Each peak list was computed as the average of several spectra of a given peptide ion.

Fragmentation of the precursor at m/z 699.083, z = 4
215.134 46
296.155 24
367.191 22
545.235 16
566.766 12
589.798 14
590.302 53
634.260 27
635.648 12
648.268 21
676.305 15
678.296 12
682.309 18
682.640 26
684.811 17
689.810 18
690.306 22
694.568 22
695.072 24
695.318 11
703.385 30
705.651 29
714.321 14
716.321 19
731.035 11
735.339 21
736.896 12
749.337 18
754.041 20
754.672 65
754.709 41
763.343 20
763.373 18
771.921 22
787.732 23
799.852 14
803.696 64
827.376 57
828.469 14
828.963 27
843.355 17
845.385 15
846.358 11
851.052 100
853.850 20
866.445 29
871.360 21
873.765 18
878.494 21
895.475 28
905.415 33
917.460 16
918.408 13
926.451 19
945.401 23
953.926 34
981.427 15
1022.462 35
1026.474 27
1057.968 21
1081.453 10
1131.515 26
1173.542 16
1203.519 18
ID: EIAAFFAHATHETGHFC[Carbamidomethyl]YISEINK
Estimated probability: 0.99
Alternative assignments: n/a
Molecular formula: C127H181N33O37S | Monoisotopic mass: 2792.3017 Da | Share of listed intensity explained: 49% | Backbone bonds with an ion: 13 of 23 | Species: Zea mays
Peak assignments: y5 (590.30) | y6 (703.39) | y7 (866.45) | y8 (1026.47) | y9 (1173.54) | y15²⁺ (918.41) | y16²⁺ (953.93) | y17²⁺ (1022.46) | y18²⁺ (1057.97) | y18³⁺ (705.65) | y19²⁺ (1131.52) | y19³⁺ (754.67) | y20³⁺ (803.70) | y21³⁺ (827.38) | y22³⁺ (851.05) | b19³⁺ (735.34) | y16-NH3²⁺ (945.40) | b3-H2O (296.16) | b4-H2O (367.19) | a2 (215.13) | parent-H2O⁴⁺ (694.57)

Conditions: The sample comes from Zea mays. Fragmented by CID.